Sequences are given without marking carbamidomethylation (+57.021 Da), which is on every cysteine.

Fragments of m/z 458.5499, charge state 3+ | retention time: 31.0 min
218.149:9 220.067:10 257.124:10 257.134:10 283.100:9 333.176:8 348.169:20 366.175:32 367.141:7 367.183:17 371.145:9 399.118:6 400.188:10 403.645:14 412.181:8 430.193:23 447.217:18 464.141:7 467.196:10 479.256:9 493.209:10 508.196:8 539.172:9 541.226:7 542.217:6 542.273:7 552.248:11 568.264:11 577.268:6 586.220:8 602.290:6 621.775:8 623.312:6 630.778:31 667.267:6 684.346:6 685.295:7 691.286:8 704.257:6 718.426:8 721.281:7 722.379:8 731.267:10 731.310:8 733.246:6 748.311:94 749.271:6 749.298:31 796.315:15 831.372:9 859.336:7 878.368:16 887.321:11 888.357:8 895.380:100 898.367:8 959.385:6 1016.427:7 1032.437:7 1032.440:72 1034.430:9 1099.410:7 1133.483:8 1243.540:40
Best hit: IEVHFGDENGEK - 0.99
Modifications: none | Calculated monoisotopic mass: 1372.6259 Da | Precursor mass error: +1.4 ppm | Explained intensity: 44% | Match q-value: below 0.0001 | Observed mass: 1372.628 Da | Order taken from the database: E2-V3, D7-E8, G10-K12
Assigned peaks:
y3	333.176
internal EVH-H2O	348.169
internal EVH	366.175
y4-NH3	430.193
y4	447.217
b4	479.256
b10-NH3(2+)	541.226
y11-H2O(2+)	621.775
y11(2+)	630.778
y6	691.286
y7	748.311
y8	895.380
y9	1032.437
y11-NH3	1243.540

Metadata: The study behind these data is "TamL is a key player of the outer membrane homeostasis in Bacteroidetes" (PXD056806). The biological source of the sample is Flavobacterium johnsoniae. Experimental condition: medium: CYE medium. The proteins had been digested by trypsin. The data come from timsTOF Pro.